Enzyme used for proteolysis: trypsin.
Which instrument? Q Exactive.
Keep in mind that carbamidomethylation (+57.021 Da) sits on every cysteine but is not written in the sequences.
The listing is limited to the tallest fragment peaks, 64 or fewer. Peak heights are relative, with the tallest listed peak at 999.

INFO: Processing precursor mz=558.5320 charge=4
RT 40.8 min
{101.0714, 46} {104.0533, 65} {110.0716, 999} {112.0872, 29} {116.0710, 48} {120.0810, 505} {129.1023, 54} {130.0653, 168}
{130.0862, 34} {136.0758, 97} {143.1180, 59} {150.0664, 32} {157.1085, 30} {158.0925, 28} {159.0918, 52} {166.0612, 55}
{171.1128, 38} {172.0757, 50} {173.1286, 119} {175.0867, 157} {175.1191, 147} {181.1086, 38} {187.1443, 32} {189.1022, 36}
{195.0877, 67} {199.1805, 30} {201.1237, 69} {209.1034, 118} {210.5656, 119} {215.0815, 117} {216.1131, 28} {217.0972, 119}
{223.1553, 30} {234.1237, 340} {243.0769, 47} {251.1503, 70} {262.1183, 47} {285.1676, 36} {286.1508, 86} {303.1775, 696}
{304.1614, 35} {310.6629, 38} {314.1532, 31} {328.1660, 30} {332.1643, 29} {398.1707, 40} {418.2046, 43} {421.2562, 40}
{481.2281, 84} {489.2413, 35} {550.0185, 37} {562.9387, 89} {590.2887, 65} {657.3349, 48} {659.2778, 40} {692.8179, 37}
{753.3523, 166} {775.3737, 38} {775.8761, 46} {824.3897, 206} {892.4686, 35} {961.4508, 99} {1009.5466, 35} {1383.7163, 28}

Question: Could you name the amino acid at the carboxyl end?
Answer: Arginine (R)

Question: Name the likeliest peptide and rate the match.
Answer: NFGILHGTMVTVHAYTADQR
Conf.: high, 99%
Not ruled out: nothing close

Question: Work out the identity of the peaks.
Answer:
Imm-Q	101.07
Imm-M	104.05
Imm-H	110.07
Imm-R-NH3	112.09
Imm-F	120.08
Imm-Y	136.08
GI-CO internal	143.12
y1-H2O	157.11
y1-NH3	158.09
GI internal	171.11
VT-CO internal	173.13
y1	175.12
HA-CO internal	181.11
HG internal	195.09
VT internal	201.12
HA internal	209.10
LH-CO internal	223.16
a2	234.12
LH internal	251.15
b2	262.12
y2-H2O	285.17
y2-NH3	286.15
y2	303.18
TMV-H2O internal	314.15
TMV internal	332.16
y3	418.20
GILH internal	421.26
y8^2	481.23
y4	489.24
y15^3	562.94
y5	590.29
y18^3	657.33
y6	753.35
y14^2	775.37
y14^2 13C	775.88
y7	824.39
y8	961.45

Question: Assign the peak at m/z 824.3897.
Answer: The peak at m/z 824.3897 is the ion y7, which here means the last 7 residues (AYTADQR), charge 1+.